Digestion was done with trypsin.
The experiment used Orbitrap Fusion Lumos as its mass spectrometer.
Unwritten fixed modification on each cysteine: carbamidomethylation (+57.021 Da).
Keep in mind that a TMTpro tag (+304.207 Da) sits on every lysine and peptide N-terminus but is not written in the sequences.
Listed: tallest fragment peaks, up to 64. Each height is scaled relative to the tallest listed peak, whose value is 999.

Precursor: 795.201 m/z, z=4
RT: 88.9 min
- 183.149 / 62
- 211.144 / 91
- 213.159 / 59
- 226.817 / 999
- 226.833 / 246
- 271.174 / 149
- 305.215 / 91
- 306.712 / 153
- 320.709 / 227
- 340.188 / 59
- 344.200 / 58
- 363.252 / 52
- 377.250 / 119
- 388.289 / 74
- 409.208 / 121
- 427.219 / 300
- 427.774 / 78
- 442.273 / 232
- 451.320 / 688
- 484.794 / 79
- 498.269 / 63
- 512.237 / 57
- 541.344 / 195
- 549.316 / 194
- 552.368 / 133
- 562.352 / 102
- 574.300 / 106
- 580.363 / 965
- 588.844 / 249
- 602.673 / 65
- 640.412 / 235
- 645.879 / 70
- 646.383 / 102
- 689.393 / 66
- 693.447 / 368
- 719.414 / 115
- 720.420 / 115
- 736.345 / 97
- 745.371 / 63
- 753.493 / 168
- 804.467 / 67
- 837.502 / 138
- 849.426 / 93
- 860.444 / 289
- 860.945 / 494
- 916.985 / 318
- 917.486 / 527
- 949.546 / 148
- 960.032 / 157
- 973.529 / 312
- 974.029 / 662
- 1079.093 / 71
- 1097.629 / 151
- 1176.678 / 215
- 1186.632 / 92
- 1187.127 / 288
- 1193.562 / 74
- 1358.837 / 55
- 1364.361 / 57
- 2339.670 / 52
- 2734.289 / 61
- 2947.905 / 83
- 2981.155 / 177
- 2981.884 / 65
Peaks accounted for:
183.149  int(LP-CO)
211.144  int(LP)
213.159  int(VI)
271.174  b2²⁺
305.215  tag ion
320.709  b3²⁺
377.250  b4²⁺
427.219  int(PLTD)
427.774  b5²⁺
442.273  b1
451.320  y1
484.794  b7²⁺
541.344  b2
549.316  b8²⁺
562.352  y2-H2O
580.363  y2
588.844  b9-H2O²⁺
640.412  b3
693.447  y3
736.345  int(PCIHDL)
753.493  b4
860.444  b13²⁺
860.945  b13²⁺ M+1
916.985  b14²⁺
917.486  b14²⁺ M+1
973.529  b15²⁺
974.029  b15²⁺ M+1
1097.629  b8
1176.678  b9-H2O
1186.632  b19²⁺
Best hit: HVVITGGEPCIHDLLPLTDLLEK (firm, 99%)
Mods: only the fixed ones
Formula: C131[13C]14H239N31[15N]4O41S
Calculated mass: 3176.7765 Da
Explained intensity: 64%
Cleavages seen: 14 of 22
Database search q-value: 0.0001
Stretches of unproven order: P9-D13, P16-D19